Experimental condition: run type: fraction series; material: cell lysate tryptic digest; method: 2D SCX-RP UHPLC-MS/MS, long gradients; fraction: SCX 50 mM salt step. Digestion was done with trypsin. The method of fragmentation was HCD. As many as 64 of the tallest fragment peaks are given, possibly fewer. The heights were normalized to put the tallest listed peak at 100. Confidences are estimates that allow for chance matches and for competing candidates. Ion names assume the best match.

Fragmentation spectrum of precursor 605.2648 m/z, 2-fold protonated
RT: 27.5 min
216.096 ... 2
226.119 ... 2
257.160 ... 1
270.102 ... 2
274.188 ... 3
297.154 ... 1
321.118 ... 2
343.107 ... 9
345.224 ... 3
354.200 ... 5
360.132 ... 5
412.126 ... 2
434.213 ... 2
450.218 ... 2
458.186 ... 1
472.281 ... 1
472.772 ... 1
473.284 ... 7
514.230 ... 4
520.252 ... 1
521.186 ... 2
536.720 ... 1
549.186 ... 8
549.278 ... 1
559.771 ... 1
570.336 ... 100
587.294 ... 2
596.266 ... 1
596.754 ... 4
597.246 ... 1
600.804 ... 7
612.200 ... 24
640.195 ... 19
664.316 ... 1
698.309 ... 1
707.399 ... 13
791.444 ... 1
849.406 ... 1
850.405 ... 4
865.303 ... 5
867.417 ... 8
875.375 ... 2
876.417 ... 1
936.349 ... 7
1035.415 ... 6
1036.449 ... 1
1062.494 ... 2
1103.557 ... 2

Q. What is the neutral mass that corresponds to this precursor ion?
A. 1208.515 Da; that is (m/z − 1.00728) times 2.

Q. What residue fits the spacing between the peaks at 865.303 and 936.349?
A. Observed difference: 71.046. Matching residue: alanine (A). Residue mass: 71.037.

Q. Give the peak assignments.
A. 570.336 -> y5, 612.200 -> a5, 640.195 -> b5, 707.399 -> y6, 343.107 -> b3, 867.417 -> y7, 473.284 -> y4, 936.349 -> b8, 1035.415 -> b9, 354.200 -> y6++, 865.303 -> b7, 596.754 -> prec-NH3++, 850.405 -> y7-NH3, 514.230 -> y8++, 345.224 -> y3, 274.188 -> y2, 434.213 -> y7++, 226.119 -> internal PQ, 297.154 -> internal PQA, 596.266 -> prec-H2O++, 257.160 -> y2-NH3

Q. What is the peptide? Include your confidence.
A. (-17.03)-QAC(+57.02)C(+57.02)HPQAVR, probability 99%

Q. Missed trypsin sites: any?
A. Missed sites: 0.

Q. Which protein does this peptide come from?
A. E3 ubiquitin-protein ligase SHPRH (SHPRH, Q149N8), residues 979 to 988.

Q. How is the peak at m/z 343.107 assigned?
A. The signal at m/z 343.107 corresponds to b3, namely the first 3 residues (QAC), charge 1+.